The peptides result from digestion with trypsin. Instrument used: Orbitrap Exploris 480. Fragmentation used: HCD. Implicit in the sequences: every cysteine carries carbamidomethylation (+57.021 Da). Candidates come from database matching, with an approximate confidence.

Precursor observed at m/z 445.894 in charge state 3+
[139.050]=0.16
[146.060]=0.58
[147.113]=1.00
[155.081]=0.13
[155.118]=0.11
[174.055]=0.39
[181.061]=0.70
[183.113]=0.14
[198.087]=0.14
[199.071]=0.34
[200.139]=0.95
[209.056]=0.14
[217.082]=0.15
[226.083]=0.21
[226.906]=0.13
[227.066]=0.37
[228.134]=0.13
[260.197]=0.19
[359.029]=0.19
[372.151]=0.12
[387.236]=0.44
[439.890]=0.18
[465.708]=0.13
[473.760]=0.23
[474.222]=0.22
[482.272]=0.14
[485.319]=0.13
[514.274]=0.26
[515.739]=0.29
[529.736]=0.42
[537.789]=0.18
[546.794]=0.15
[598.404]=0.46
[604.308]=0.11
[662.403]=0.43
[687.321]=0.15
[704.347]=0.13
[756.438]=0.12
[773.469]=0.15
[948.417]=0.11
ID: QDEW(+3.99)TRQQIK, probability 90%
Molecular formula: C56H90N18O20; Theoretical neutral mass: 1334.6579 Da; Intensity explained: 41%; Bond coverage: 7 of 9; Neutral mass: 1334.660 Da
Labelled peaks:
147.113,y1
260.197,y2
773.469,y6
387.236,y6^2
482.272,y7^2
546.794,y8^2
604.308,y9^2
948.417,b7
756.438,y6-NH3
473.760,y7-NH3^2
537.789,y8-H2O^2
226.083,b2-H2O
227.066,b2-NH3
465.708,b7-H2O^2
529.736,b8-H2O^2
439.890,prec-H2O^3
514.274,int. TRQQ